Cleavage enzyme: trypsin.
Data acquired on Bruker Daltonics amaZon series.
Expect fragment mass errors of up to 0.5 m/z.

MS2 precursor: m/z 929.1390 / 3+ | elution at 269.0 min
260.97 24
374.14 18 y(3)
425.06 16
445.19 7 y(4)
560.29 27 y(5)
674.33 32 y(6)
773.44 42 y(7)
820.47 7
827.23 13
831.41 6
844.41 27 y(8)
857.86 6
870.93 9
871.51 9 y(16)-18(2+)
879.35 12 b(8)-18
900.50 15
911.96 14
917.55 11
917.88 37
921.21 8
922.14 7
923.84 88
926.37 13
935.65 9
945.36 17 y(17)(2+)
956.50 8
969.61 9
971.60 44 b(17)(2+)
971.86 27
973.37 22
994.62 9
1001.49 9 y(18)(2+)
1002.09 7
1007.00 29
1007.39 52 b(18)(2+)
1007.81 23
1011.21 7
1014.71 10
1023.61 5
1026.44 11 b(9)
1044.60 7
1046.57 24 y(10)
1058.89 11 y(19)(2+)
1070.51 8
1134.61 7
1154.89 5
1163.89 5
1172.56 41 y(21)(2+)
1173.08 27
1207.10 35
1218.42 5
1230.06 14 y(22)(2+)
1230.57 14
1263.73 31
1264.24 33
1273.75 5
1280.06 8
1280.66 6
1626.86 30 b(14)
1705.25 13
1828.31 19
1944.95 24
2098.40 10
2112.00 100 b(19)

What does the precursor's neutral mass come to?
2784.395 Da = 3 × (m/z − 1.00728).

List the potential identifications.
EVVDPEDIEMLQDLIMAAVNDALNK (high)

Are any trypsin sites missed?
There are none.

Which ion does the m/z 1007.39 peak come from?
The signal at m/z 1007.39 is annotated b(18)(2+): the first 18 residues (EVVDPEDIEMLQDLIMAA), charge 2+.